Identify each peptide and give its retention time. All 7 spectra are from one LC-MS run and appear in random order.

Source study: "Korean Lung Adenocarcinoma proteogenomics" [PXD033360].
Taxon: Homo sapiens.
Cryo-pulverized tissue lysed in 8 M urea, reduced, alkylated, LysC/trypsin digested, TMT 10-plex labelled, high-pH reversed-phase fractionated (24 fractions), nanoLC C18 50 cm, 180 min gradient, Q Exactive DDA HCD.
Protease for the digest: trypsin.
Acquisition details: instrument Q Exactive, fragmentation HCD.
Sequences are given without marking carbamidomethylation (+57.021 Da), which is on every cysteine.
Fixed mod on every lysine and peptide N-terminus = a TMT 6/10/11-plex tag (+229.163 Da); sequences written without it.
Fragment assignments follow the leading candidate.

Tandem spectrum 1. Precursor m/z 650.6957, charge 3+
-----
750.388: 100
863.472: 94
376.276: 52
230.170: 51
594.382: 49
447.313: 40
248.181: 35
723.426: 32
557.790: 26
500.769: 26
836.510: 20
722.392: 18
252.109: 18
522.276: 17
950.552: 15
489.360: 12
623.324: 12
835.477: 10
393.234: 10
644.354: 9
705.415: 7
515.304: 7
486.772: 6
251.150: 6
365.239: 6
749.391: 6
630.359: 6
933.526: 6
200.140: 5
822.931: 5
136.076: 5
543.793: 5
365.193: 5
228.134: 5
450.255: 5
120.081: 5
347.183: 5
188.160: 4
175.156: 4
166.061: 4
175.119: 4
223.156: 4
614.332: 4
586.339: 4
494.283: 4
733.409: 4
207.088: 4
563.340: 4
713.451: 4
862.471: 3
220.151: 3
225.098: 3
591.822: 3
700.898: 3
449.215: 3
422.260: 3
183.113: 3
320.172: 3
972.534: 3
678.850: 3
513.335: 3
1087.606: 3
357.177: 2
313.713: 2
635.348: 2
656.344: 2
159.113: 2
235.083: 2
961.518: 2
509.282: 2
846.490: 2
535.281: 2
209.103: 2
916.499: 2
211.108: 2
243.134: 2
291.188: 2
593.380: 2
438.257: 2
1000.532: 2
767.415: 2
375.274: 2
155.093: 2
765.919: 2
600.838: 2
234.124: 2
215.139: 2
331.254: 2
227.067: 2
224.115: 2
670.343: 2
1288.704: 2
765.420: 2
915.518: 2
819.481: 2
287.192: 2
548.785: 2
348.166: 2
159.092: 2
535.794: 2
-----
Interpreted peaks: 376.276 is y1, 447.313 is y2, 594.382 is y3, 723.426 is y4, 836.510 is y5, 950.552 is y6, 1087.606 is y7, 393.234 is b1, 522.276 is b2, 750.388 is b4, 863.472 is b5, 1000.532 is b6, 500.769 is b6^2, 557.790 is b7^2, 614.332 is b8^2, 678.850 is b9^2, 705.415 is y4-18, 819.481 is y5-17, 933.526 is y6-17, 535.794 is y7-17^2, 548.785 is b7-18^2, 670.343 is b9-17^2, 365.239 is a1, 494.283 is a2, 623.324 is a3, 722.392 is a4, 835.477 is a5, 972.534 is a6, 200.140 is int(NL-28), 215.139 is int(LE-28), 223.156 is int(LH-28), 224.115 is int(HN-28), 228.134 is int(NL), 243.134 is int(LE), 251.150 is int(LH), 252.109 is int(HN), 357.177 is int(NLE), 365.193 is int(LHN), 120.081 is imm. F, 136.076 is imm. Y, 230.170 is tag ion
Proposed peptide: YEEVLHNLEFAK [0.99]
Eluted at 159.0 min

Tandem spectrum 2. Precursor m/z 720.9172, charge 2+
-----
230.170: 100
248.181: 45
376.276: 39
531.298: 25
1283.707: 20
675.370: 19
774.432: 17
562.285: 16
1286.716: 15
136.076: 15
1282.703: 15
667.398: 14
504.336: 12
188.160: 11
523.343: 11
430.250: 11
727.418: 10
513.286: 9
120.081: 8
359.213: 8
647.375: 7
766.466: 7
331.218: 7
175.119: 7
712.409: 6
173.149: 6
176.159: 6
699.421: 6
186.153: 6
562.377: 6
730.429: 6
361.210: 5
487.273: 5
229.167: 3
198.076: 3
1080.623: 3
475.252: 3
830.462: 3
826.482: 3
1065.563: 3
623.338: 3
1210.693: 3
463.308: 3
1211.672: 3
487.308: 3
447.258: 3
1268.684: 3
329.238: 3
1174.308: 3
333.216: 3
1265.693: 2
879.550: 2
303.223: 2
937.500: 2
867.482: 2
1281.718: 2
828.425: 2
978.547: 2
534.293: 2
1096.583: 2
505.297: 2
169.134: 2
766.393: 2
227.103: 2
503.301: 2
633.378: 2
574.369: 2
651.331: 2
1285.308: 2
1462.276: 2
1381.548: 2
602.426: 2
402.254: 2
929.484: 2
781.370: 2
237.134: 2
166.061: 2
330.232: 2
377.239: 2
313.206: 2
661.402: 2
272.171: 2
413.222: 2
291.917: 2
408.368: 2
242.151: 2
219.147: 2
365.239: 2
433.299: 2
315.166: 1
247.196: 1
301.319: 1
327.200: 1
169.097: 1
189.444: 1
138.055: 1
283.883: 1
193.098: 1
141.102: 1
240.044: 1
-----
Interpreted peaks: 376.276 is y1, 504.336 is y2, 667.398 is y3, 766.466 is y4, 879.550 is y5, 1080.623 is y7, 361.210 is b1, 475.252 is b2, 562.285 is b3, 675.370 is b4, 774.432 is b5, 937.500 is b6, 1065.563 is b7, 487.308 is y2-17, 333.216 is a1, 447.258 is a2, 534.293 is a3, 647.375 is a4, 712.409 is p-17^2, 315.166 is int(NSI), 136.076 is imm. Y, 230.170 is tag ion
Proposed peptide: MNSIVYQK [0.99]
Eluted at 130.6 min

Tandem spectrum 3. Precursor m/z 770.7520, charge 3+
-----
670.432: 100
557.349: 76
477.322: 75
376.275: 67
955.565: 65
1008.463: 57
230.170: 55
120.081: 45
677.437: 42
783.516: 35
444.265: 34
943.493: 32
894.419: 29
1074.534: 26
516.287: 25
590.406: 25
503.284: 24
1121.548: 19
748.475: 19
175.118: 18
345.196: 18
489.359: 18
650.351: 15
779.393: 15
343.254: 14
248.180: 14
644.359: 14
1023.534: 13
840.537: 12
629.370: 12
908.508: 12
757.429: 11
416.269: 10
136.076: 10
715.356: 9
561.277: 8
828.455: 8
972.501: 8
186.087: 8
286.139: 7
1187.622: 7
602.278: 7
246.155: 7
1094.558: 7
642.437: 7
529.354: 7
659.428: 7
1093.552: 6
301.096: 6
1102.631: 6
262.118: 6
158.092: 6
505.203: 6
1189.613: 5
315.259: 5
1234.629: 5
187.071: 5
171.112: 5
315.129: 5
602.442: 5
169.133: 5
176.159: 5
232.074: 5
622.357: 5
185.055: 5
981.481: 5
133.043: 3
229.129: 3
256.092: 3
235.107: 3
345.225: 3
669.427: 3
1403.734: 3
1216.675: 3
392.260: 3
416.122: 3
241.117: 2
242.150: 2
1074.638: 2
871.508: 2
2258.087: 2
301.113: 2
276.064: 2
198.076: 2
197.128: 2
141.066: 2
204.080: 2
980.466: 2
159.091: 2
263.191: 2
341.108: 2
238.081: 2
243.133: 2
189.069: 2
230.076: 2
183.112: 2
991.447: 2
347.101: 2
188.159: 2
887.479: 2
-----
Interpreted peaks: 376.275 is y1, 477.322 is y2, 590.406 is y3, 677.437 is y4, 748.475 is y5, 908.508 is y6, 1023.534 is y7, 345.196 is b1, 444.265 is b2, 557.349 is b3, 670.432 is b4, 783.516 is b5, 840.537 is b6, 955.565 is b7, 1102.631 is b8, 1216.675 is b9, 659.428 is y4-18, 416.269 is a2, 529.354 is a3, 642.437 is a4, 1074.638 is a8, 158.092 is int(NA-28), 171.112 is int(LG), 186.087 is int(NA), 187.071 is int(AD), 204.080 is int(CA-28), 232.074 is int(CA), 262.118 is int(FN), 276.064 is int(DC), 286.139 is int(LGD), 301.113 is int(NAD), 347.101 is int(ADC), 120.081 is imm. F, 133.043 is imm. C(cam), 230.170 is tag ion
Proposed peptide: DVILLGDFNADCASLTK [0.99]
Eluted at 170.6 min

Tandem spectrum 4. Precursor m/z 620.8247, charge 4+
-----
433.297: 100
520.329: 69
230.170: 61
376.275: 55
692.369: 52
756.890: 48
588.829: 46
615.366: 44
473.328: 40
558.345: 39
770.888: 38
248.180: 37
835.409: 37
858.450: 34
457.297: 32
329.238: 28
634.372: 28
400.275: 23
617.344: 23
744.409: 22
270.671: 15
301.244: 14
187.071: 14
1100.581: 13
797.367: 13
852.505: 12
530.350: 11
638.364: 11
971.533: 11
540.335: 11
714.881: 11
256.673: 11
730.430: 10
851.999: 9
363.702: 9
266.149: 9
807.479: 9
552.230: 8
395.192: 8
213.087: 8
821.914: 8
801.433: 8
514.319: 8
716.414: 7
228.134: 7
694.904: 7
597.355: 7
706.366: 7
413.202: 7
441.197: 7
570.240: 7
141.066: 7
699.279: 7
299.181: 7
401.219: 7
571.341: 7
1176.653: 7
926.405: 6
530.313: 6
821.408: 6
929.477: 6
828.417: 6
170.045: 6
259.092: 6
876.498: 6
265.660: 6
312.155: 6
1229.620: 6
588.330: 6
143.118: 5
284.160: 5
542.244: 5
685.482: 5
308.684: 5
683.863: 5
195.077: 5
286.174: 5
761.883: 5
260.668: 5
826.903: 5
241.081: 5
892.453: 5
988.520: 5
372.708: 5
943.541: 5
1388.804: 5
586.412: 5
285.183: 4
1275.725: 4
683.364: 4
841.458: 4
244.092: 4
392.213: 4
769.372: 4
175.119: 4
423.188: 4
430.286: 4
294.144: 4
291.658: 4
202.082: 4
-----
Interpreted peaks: 376.275 is y1, 433.297 is y2, 520.329 is y3, 260.668 is y3^2, 634.372 is y4, 876.498 is y6, 329.238 is b1, 400.275 is b2, 457.297 is b3, 558.345 is b4, 615.366 is b5, 744.409 is b6, 801.433 is b7, 858.450 is b8, 971.533 is b9, 1100.581 is b10, 1229.620 is b11, 617.344 is y4-17, 308.684 is y4-18^2, 730.430 is y5-17, 988.520 is y7-17, 540.335 is b4-18, 597.355 is b5-18, 301.244 is a1, 530.350 is a4, 716.414 is a6, 943.541 is a9, 187.071 is int(GE), 202.082 is int(NS), 228.134 is int(LN), 241.081 is int(EE-18), 244.092 is int(GEG), 259.092 is int(EE), 230.170 is tag ion
Proposed peptide: VAGTGEGGLEEM[Oxidation]VEELNSGK [0.90]
Eluted at 132.2 min

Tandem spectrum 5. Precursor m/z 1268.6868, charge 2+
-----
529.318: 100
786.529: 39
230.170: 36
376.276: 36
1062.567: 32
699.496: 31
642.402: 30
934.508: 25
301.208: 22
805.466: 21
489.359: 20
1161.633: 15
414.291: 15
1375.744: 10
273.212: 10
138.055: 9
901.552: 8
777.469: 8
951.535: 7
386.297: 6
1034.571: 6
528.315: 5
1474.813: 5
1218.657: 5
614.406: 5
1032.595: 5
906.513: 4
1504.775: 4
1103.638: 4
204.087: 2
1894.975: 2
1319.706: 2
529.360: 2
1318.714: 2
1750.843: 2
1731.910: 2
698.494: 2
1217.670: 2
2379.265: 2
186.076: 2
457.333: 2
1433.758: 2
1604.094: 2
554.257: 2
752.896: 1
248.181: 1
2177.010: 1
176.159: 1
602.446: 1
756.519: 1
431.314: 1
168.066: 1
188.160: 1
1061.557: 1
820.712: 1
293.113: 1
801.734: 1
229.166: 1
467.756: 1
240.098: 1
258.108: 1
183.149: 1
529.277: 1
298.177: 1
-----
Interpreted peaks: 376.276 is y1, 489.359 is y2, 602.446 is y3, 699.496 is y4, 786.529 is y5, 901.552 is y6, 1032.595 is y7, 1103.638 is y8, 1217.670 is y9, 1318.714 is y10, 1375.744 is y11, 1474.813 is y12, 1731.910 is y14, 1894.975 is y15, 301.208 is b1, 414.291 is b2, 529.318 is b3, 642.402 is b4, 805.466 is b5, 934.508 is b6, 1062.567 is b7, 1161.633 is b8, 1218.657 is b9, 1319.706 is b10, 1433.758 is b11, 1504.775 is b12, 1750.843 is b14, 273.212 is a1, 386.297 is a2, 614.406 is a4, 777.469 is a5, 906.513 is a6, 1034.571 is a7, 240.098 is int(EQ-18), 258.108 is int(EQ), 293.113 is int(YE), 298.177 is int(SPL), 230.170 is tag ion
Proposed peptide: AIDIYEQVGTNAMDSPLLK [0.99]
Eluted at 170.5 min

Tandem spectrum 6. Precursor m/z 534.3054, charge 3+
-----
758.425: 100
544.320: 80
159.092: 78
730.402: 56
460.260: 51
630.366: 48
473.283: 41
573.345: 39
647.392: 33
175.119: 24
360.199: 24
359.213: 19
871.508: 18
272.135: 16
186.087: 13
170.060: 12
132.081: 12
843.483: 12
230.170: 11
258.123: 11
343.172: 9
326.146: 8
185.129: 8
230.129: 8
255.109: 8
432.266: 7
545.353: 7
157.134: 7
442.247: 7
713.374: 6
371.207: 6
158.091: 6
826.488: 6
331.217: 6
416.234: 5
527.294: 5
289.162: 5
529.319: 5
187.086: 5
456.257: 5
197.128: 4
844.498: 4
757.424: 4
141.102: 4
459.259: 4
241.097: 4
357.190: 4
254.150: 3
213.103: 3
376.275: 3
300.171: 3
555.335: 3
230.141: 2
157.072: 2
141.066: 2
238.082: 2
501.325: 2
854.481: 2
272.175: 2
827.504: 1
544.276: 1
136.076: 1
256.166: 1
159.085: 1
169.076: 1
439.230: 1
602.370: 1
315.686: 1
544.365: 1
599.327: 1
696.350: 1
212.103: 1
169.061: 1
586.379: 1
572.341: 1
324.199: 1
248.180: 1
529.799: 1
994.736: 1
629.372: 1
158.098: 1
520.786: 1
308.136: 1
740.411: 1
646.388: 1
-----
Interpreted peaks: 175.119 is y1, 289.162 is y2, 360.199 is y3, 473.283 is y4, 544.320 is y5, 730.402 is y6, 843.483 is y7, 359.213 is b1, 460.260 is b2, 573.345 is b3, 630.366 is b4, 758.425 is b5, 871.508 is b6, 158.091 is y1-17, 272.135 is y2-17, 343.172 is y3-17, 456.257 is y4-17, 527.294 is y5-17, 713.374 is y6-17, 357.190 is y6-17^2, 442.247 is b2-18, 555.335 is b3-18, 740.411 is b5-18, 854.481 is b6-17, 331.217 is a1, 432.266 is a2, 545.353 is a3, 602.370 is a4, 157.134 is int(AL-28), 185.129 is int(AL), 186.087 is int(GQ), 230.129 is int(WA-28), 256.166 is int(ALA), 258.123 is int(WA), 272.175 is int(IW-28), 300.171 is int(IW), 371.207 is int(IWA), 159.092 is imm. W, 230.170 is tag ion
Proposed peptide: ETLGQIWALANR [0.99]
Eluted at 166.2 min

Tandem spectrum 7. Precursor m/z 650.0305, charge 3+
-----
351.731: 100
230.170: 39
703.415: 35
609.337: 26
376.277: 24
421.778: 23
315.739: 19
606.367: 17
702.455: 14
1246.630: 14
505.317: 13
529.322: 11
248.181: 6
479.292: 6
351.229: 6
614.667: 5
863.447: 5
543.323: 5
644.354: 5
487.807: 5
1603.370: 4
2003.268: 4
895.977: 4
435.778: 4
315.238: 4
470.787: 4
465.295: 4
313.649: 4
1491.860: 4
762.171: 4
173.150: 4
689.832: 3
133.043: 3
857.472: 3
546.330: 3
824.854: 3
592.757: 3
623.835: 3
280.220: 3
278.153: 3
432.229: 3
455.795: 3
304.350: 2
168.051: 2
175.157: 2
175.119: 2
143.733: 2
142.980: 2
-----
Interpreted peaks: 376.277 is y1, 505.317 is y2, 606.367 is y3, 703.415 is y4, 863.447 is y5, 432.229 is y5^2, 1246.630 is y9, 702.455 is b2, 351.731 is b2^2, 435.778 is b4^2, 479.292 is b5^2, 543.323 is b6^2, 644.354 is p-17^3, 133.043 is imm. C(cam), 230.170 is tag ion
Proposed peptide: KDPASQCPTEK [0.99]
Eluted at 89.8 min